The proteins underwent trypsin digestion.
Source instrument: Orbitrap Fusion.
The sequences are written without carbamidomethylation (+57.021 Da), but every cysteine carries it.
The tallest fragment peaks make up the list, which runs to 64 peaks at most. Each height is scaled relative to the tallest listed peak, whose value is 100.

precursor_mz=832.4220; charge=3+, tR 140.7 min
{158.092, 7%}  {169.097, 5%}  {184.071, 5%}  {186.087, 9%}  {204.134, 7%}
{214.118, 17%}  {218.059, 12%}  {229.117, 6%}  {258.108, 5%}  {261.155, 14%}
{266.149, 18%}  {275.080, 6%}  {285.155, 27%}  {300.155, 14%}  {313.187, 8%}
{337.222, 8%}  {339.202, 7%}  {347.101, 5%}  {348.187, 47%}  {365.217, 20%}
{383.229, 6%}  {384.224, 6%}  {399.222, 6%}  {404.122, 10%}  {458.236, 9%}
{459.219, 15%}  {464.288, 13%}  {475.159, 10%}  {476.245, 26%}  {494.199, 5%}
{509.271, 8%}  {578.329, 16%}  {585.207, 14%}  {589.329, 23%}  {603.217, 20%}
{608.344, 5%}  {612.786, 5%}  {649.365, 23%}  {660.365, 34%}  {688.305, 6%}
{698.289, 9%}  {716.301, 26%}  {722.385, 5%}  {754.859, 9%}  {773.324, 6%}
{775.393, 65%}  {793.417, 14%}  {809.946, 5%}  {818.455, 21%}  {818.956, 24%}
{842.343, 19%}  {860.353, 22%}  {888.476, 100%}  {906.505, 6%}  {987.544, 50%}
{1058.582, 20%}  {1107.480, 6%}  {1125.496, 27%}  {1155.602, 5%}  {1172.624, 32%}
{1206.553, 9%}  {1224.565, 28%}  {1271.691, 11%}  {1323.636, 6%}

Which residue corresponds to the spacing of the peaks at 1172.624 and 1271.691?
The residue matching the gap of 99.067 is valine (V), residue mass 99.068.

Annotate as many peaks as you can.
158.092 → internal-NA-CO
169.097 → internal-PA
186.087 → internal-NA
204.134 → y2+
214.118 → internal-VN
218.059 → b2+
229.117 → internal-ID
258.108 → internal-GEA
261.155 → y3+
266.149 → internal-PPA
275.080 → b3+
285.155 → internal-VNA
300.155 → internal-IDA
313.187 → internal-VVN
347.101 → internal-CGE
348.187 → y4+
365.217 → internal-PPAV
384.224 → internal-AVVN
399.222 → internal-AVID
404.122 → b4+
458.236 → y5-H2O+
459.219 → y5-NH3+
464.288 → internal-PPAVV
475.159 → b5+
476.245 → y5+
578.329 → internal-PPAVVN
585.207 → b7-H2O+
589.329 → y6+
603.217 → b7+
660.365 → y7+
688.305 → a8+
698.289 → b8-H2O+
716.301 → b8+
773.324 → b9+
775.393 → y8+
809.946 → y17-NH3++
818.455 → y17++
818.956 → y17++ isotope
842.343 → b10-H2O+
860.353 → b10+
888.476 → y9+
987.544 → y10+
1058.582 → y11+
1107.480 → b13-H2O+
1125.496 → b13+
1155.602 → y12-NH3+
1172.624 → y12+
1206.553 → b14-H2O+
1224.565 → b14+
1271.691 → y13+
1323.636 → b15+

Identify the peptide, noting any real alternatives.
GCGEAGAIGSPPAVVNAVIDALQSGGK - 99%